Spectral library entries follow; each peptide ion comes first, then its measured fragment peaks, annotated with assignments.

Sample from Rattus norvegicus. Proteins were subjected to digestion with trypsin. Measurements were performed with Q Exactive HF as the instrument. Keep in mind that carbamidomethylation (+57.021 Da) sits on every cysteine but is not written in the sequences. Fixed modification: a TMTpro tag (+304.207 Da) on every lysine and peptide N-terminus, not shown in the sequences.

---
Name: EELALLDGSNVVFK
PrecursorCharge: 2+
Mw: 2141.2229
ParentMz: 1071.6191
mz_values: [230.170, 233.180, 305.215, 434.257, 451.320, 535.305, 563.300, 598.389, 648.389, 676.384, 697.457, 719.427, 747.421, 796.526, 832.511, 860.505, 910.569, 973.590, 997.602, 1054.622, 1062.615, 1088.617, 1145.639, 1169.650, 1232.671, 1282.734, 1328.701, 1346.712, 1395.818, 1445.782, 1466.856, 1544.850, 1579.940, 1691.921, 1964.077, 1968.090, 1981.096, 1985.107, 2124.204, 2141.229]
intensity_values: [11, 4, 7, 15, 28, 4, 23, 42, 6, 29, 26, 4, 47, 8, 4, 47, 8, 24, 5, 34, 7, 38, 7, 19, 7, 15, 4, 18, 10, 22, 9, 15, 4, 5, 4, 5, 20, 26, 5, 100]
assignment: [null, null, "cleaved tag", "b1", "y1", "a2", "b2", "y2", "a3", "b3", "y3", "a4", "b4", "y4", "a5", "b5", "y5", "b6", "y6", "y7", "prec-H2O(2+)", "b7", "b8", "y8", "b9", "y9", "b10-H2O", "b10", "y10", "b11", "y11", "b12", "y12", "b13", null, null, null, null, null, null]
How sure: 99%

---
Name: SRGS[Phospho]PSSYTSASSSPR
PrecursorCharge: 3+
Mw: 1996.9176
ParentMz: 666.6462
mz_values: [136.075, 174.632, 175.119, 255.145, 348.256, 366.266, 514.255, 519.269, 533.267, 577.373, 605.368, 674.389, 691.336, 692.399, 744.370, 772.366, 792.383, 938.440, 955.447, 1042.478, 1129.513, 1208.548, 1226.563, 1709.795, 1714.811, 1721.791, 1725.804, 1739.808, 1743.821, 1757.820, 1761.833, 1769.813, 1841.800, 1869.935, 1881.933, 1899.944, 1900.074, 1917.956, 1979.912, 1997.919]
intensity_values: [6, 4, 5, 11, 20, 5, 5, 5, 6, 4, 6, 73, 13, 6, 6, 7, 14, 6, 9, 12, 4, 8, 51, 7, 4, 11, 20, 39, 63, 10, 20, 14, 9, 8, 17, 100, 5, 44, 8, 28]
assignment: ["Imm-Y", null, "y1", "y2-NH3", null, null, null, null, "y5", "a3", "b3", "b4-H3PO4", "y7", null, "a4", "b4", "y8", "b6-H2O", "y9", "y10", "y11", "y12-H2O", "y12", null, null, null, null, null, null, null, null, null, null, null, null, null, null, null, null, "prec"]
How sure: 95%

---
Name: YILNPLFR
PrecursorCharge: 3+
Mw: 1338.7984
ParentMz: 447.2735
mz_values: [110.096, 115.087, 120.081, 138.091, 155.118, 158.092, 169.134, 175.119, 183.113, 190.097, 197.128, 220.645, 233.165, 256.166, 261.158, 268.202, 305.161, 322.188, 353.182, 418.244, 435.272, 440.283, 451.320, 506.309, 553.367, 566.347, 577.346, 581.362, 638.383, 650.383, 676.414, 702.391, 735.472, 743.422, 759.451, 787.446, 806.509, 872.536, 877.551, 1035.600]
intensity_values: [6, 3, 10, 5, 21, 7, 4, 23, 14, 6, 3, 13, 3, 5, 3, 11, 22, 11, 3, 4, 15, 91, 4, 37, 8, 4, 100, 71, 4, 7, 13, 4, 49, 3, 7, 25, 3, 5, 3, 6]
assignment: [null, null, "Imm-F", null, null, "y1-NH3", null, "y1", null, null, null, null, "int(LF-CO)", null, "int(LF)", null, "y2-NH3", "y2", null, "y3-NH3", "y3", "a1", null, null, "a2", null, null, "b2", null, null, null, null, null, null, "y6", null, null, "y7", null, null]
How sure: 99%